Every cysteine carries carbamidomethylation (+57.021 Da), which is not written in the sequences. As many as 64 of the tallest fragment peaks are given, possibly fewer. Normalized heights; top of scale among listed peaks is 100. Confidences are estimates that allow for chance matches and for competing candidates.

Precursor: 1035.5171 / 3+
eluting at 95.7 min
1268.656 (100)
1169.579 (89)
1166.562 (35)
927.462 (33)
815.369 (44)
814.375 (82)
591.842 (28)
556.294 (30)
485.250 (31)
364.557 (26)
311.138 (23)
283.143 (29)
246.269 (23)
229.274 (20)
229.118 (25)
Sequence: YFPVSSLGVLQEDSSNIVELLEEAFYR
Posterior probability: 90%
PTMs: none
Chemical formula: C142H214N32O46
Monoisotopic mass: 3103.5390 Da
Matched intensity: 72%
Bond coverage: 7 of 26
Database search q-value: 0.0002
Source protein: Integrin beta-4 (Itgb4, A2A863)
Neutral mass: 3103.529 Da
Stretches of unproven order: Y1-F2, P3-I17, E19-L20, F25-R27
Fragment assignments:
internal VE: 229.118
a2: 283.143
b2: 311.138
y3: 485.250
y4: 556.294
y6: 814.375
y7: 927.462
y9: 1169.579
y10: 1268.656

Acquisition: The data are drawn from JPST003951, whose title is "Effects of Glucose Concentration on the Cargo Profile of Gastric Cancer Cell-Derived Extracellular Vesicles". Sample source (organism): Mus musculus. The sample: strain: GAN-KP gastric cancer cells; material: extracellular vesicles from conditioned medium. Enzyme: trypsin. Tandem mass spectra were obtained on Q Exactive.